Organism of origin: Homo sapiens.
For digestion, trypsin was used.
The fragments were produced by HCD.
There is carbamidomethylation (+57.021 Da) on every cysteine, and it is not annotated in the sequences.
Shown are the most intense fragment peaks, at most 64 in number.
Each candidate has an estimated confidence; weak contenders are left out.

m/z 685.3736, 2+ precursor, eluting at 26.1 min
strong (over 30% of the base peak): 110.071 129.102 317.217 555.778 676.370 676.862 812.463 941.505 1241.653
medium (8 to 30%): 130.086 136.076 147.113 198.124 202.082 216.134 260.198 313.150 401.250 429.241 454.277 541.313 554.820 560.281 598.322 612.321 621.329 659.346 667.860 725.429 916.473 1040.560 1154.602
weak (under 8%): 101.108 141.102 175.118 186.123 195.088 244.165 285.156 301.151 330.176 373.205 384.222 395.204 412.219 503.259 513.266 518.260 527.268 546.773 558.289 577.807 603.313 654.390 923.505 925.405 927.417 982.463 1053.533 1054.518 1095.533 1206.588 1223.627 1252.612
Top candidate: KSNVESALSHGLK (prob. 0.99)
Elemental formula: C58H100N18O20 | Theoretical neutral mass: 1368.7361 Da | Share of listed intensity explained: 83% | Cleavages seen: 12 of 12 | Organism: Homo sapiens | Precursor neutral mass: 1368.733 Da | Residues the ladder does not order: none
Annotation:
m/z 101.108: a1
m/z 110.071: Imm-H
m/z 129.102: y1-H2O
m/z 130.086: y1-NH3
m/z 147.113: y1
m/z 195.088: internal HG
m/z 198.124: b2-H2O
m/z 202.082: internal SN
m/z 216.134: b2
m/z 260.198: y2
m/z 301.151: internal SNV
m/z 313.150: b3-NH3
m/z 317.217: y3
m/z 330.176: b3
m/z 395.204: internal LSHG
m/z 401.250: a4
m/z 412.219: b4-NH3
m/z 429.241: b4
m/z 454.277: y4
m/z 518.260: b10-H2O++
m/z 527.268: b10++
m/z 541.313: y5
m/z 546.773: b11-H2O++
m/z 555.778: b11++
m/z 558.289: b5
m/z 577.807: y11++
m/z 603.313: b12-H2O++
m/z 612.321: b12++
m/z 621.329: y12++
m/z 654.390: y6
m/z 676.370: prec-H2O++
m/z 676.862: prec-NH3++
m/z 725.429: y7
m/z 812.463: y8
m/z 916.473: b9
m/z 923.505: y9-H2O
m/z 941.505: y9
m/z 1040.560: y10
m/z 1053.533: b10
m/z 1154.602: y11
m/z 1206.588: b12-NH3
m/z 1223.627: b12
m/z 1241.653: y12